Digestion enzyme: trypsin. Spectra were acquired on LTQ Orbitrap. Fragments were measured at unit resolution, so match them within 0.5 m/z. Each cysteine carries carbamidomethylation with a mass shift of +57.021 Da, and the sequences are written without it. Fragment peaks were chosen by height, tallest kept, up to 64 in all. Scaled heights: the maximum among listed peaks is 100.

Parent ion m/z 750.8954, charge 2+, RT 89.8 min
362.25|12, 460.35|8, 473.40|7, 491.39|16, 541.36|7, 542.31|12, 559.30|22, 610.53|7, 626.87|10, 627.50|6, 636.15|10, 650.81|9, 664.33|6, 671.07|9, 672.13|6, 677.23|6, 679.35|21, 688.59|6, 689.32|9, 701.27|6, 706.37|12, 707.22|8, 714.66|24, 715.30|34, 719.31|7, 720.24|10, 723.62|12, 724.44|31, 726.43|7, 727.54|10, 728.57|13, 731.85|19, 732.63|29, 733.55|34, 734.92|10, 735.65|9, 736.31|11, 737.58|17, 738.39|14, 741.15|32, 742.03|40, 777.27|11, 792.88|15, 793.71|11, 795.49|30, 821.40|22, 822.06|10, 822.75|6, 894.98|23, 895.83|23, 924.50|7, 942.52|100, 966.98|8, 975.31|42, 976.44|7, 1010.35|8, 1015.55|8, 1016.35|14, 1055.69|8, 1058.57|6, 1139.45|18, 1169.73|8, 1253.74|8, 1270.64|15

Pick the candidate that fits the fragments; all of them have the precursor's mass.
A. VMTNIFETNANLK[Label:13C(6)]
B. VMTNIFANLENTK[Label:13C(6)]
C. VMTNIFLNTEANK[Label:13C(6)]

B, peptide VMTNIFANLENTK[Label:13C(6)].

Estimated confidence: high, 99%
Peak identities: 541.36 -> b(5)-H2O | 542.31 -> b(5)-NH3 | 559.30 -> b(5) | 610.53 -> y(5) | 636.15 -> y(11)++ | 689.32 -> b(6)-NH3 | 701.27 -> y(12)++ | 706.37 -> b(6) | 724.44 -> y(6) | 742.03 -> prec-H2O++ | 777.27 -> b(7) | 795.49 -> y(7) | 924.50 -> y(8)-H2O | 942.52 -> y(8) | 1055.69 -> y(9) | 1169.73 -> y(10) | 1270.64 -> y(11)